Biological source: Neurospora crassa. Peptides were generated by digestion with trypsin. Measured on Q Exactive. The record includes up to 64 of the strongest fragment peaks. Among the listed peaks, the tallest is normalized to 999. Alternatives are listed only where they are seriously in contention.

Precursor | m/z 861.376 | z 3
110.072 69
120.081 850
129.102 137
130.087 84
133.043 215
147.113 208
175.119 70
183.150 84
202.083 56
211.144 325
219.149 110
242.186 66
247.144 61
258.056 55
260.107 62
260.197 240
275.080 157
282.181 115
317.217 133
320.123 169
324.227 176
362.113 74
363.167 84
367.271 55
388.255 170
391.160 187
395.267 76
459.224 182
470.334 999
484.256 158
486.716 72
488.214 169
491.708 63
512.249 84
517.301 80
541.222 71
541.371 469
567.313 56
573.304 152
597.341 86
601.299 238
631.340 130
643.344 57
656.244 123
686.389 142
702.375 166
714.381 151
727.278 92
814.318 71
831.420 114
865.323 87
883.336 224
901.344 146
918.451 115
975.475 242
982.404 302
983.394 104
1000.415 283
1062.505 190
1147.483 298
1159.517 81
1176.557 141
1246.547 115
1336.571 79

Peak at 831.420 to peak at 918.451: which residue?
The distance between the peaks is 87.031, which fits the residue mass of serine (S), 87.032.

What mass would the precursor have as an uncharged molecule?
Take the m/z, subtract 1.00728, multiply what remains by 3, and you get 2581.106 Da.

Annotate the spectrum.
* 120.081 = immonium F
* 982.404 = b11-18
* 1147.483 = b12
* 1000.415 = b11
* 975.475 = y10
* 260.197 = y2
* 883.336 = b10-18
* 133.043 = immonium C(cam)
* 147.113 = y1
* 1062.505 = y11
* 388.255 = y4
* 702.375 = y7
* 275.080 = C[Carbamidomethyl]N internal
* 901.344 = b10
* 1176.557 = y12
* 129.102 = y1-18
* 317.217 = y3
* 631.340 = y6
* 656.244 = b7
* 918.451 = y9
* 1246.547 = b13
* 831.420 = y8
* 219.149 = VF-28 internal
* 727.278 = b8
* 130.087 = y1-17
* 1159.517 = y12-17
* 517.301 = y5
* 1336.571 = y13
* 362.113 = C[Carbamidomethyl]NS internal
* 814.318 = b9
* 541.222 = b6
* 110.072 = immonium H
* 242.186 = y2-18
* 491.708 = b11-18^2
* 260.107 = VC[Carbamidomethyl] internal
* 247.144 = VF internal
* 202.083 = NS internal

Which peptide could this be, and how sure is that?
ASGGMHDASSVFVC[Carbamidomethyl]NSGSEANEAGIK (high)

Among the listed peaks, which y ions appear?
y1, y2, y3, y4, y5, y6, y7, y8, y9, y10, y11, y12 and y13.

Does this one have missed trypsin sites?
None were missed.